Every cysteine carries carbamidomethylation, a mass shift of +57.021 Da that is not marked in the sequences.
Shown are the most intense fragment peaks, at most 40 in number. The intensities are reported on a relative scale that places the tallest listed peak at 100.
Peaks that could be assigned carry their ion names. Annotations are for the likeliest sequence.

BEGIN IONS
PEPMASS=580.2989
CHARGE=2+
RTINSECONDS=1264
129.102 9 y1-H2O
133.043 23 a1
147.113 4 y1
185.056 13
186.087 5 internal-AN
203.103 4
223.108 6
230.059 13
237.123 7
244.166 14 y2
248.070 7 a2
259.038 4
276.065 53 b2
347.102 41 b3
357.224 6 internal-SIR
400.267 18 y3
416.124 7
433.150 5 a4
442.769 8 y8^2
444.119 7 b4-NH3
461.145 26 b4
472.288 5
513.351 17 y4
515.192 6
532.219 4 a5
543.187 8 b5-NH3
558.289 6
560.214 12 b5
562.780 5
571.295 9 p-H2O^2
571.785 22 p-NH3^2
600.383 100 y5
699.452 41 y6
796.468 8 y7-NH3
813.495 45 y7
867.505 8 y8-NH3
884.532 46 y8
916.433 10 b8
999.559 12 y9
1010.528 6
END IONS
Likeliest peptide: CDANVSIRPK, 0.99
Mods: only the fixed ones; Formula: C47H82N16O16S; Monoisotopic mass: 1158.5815 Da; Backbone bonds with an ion: 9 of 9; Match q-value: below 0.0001; Protein match: Aspartyl/glutamyl-tRNA(Asn/Gln) amidotransferase subunit B (gatB, A0AA86ALF9); Protein positions: 192-201; Observed mass: 1158.583 Da; Residues the ladder does not order: none

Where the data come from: Species in the dataset: Sulfurospirillum multivorans and Sulfurospirillum cavolei NBRC 109482. Sample details: material: cells; extract: crude extract, short SDS gel cleanup. Enzyme: trypsin. Measured on Orbitrap Fusion (HCD).